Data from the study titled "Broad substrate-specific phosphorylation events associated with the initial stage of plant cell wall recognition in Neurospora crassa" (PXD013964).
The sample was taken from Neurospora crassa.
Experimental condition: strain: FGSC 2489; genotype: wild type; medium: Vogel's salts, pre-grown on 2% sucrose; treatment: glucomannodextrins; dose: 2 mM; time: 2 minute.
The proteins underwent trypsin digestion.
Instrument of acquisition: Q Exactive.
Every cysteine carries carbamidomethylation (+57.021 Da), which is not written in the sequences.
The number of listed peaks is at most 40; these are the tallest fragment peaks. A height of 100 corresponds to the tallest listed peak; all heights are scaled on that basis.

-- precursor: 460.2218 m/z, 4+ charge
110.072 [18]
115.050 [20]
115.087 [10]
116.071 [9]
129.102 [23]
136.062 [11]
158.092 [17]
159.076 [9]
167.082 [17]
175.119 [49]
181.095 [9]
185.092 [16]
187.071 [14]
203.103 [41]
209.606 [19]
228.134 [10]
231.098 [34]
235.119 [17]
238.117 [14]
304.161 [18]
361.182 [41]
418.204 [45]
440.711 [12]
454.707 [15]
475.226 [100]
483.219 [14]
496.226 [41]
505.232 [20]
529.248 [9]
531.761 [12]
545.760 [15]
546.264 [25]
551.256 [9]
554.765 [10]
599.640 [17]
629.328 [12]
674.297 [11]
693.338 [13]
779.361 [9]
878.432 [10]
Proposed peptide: TEGEKEPHTVPSAGGGER
Confidence: 0.99
PTMs: none
Formula: C75H120N24O30
Monoisotopic mass: 1836.8602 Da
Matched intensity: 78%
Protein match: Aminotransferase (NCU03500, F5HES1)
Taxon: Neurospora crassa
Order not shown by the fragments: T1-E2, G3-E6, P7-H8, P11-S12
Ions assigned: {"immonium H": 110.072, "internal GG": 115.050, "y1-17": 158.092, "internal SA": 159.076, "internal PS-18": 167.082, "y1": 175.119, "y3^2+": 181.095, "internal PS": 185.092, "internal EG": 187.071, "a2": 203.103, "y4^2+": 209.606, "b2": 231.098, "internal PH": 235.119, "y5^2+": 238.117, "y2": 304.161, "y3": 361.182, "y4": 418.204, "b8^2+": 454.707, "y5": 475.226, "b9-18^2+": 496.226, "b9^2+": 505.232, "b10-18^2+": 545.760, "y6": 546.264, "b10^2+": 554.765, "b6": 674.297}